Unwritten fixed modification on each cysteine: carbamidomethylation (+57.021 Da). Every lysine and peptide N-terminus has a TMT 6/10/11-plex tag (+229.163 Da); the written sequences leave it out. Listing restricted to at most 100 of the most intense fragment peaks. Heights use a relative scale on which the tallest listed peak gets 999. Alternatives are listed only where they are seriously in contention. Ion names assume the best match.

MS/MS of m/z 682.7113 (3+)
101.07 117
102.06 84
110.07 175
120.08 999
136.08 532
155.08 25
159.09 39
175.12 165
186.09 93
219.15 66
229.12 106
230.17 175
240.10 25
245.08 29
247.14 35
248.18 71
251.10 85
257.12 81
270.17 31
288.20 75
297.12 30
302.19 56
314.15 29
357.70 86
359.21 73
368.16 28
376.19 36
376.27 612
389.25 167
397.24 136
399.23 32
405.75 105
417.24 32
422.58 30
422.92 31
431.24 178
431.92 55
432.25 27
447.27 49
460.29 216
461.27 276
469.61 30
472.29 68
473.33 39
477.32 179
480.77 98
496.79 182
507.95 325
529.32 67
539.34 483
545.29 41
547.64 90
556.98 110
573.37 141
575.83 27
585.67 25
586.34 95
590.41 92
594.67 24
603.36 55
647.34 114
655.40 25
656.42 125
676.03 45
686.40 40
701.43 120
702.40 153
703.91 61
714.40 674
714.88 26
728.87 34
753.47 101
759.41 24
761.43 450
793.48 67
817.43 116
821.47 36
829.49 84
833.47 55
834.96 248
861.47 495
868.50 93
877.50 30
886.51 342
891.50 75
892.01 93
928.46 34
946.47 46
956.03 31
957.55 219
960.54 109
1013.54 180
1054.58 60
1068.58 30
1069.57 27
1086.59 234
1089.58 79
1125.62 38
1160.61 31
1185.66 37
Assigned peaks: 175.12 -> y(1) +R, 288.20 -> y(2) +L, 389.25 -> y(3) +T, 460.29 -> y(4) +A, 573.37 -> y(5) +I, 701.43 -> y(6) +Q, 829.49 -> y(7) +Q, 886.51 -> y(8) +G, 957.55 -> y(9) +A, 1086.59 -> y(10) +E, 1185.66 -> y(11) +V, 759.41 -> y(14)++ +GQF, 359.21 -> b(1) +E, 472.29 -> b(2) +L, 529.32 -> b(3) +G, 586.34 -> b(4) +G, 714.40 -> b(5) +Q, 861.47 -> b(6) +F, 960.54 -> b(7) +V, 1089.58 -> b(8) +E, 1160.61 -> b(9) +A, 868.50 -> y(8)-H2O, 1068.58 -> y(10)-H2O, 1069.57 -> y(10)-NH3, 686.40 -> a(5), 833.47 -> a(6), 257.12 -> AGQ internal, 314.15 -> GQQ internal, 376.19 -> FVE internal, 101.07 -> Imm-Q, 102.06 -> Imm-E, 120.08 -> Imm-F, 230.17 -> intact tag
Interpretation: ELGGQFVEAGQQIATLR
Posterior probability: 99%
Precursor mass error: +0.6 ppm; Share of listed intensity explained: 43%; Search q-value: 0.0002; Protein match: Biotin attachment protein (E8L03_05445, A0ABX6NCS3); Species: Oceanidesulfovibrio marinus; Measured neutral mass: 2045.112 Da; Order not shown by the fragments: none

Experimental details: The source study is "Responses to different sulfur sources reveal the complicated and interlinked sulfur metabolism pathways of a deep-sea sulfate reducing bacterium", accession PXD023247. The sample material stems from Oceanidesulfovibrio marinus. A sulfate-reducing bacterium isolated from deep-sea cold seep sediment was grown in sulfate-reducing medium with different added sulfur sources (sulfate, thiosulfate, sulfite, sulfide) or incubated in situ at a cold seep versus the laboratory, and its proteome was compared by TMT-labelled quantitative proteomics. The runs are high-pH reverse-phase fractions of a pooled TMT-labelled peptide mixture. Recorded for this sample: run type: fraction series; strain: CS1; material: cells. Cleavage enzyme: trypsin. Recorded with HCD fragmentation (instrument: Q Exactive Plus).